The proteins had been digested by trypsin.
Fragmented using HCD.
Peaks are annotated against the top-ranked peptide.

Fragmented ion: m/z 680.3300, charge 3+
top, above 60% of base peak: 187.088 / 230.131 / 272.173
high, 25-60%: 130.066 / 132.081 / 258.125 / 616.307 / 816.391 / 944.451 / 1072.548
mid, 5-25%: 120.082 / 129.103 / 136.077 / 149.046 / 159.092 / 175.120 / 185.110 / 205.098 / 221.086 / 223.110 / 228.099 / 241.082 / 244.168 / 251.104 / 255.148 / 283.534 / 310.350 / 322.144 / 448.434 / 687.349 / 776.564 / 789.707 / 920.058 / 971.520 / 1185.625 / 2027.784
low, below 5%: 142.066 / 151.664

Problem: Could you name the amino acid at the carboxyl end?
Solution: That is arginine (R).

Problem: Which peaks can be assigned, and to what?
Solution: y1 +R (175.12) | y2 +P (272.17) | y5 +NTE (616.31) | y6 +A (687.35) | y7 +E (816.39) | y8 +Q (944.45) | y9 +K (1072.55) | y10 +L (1185.63) | b2 +AW (258.13) | y2-NH3 (255.15) | a2 (230.13) | internal-SY-CO (223.11) | internal-SY (251.10) | internal-SYA (322.14) | immonium Y (136.08) | immonium W (159.09)

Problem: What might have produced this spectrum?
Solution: AWSYAM(+15.99)QLKQEANTEPR
Conf.: high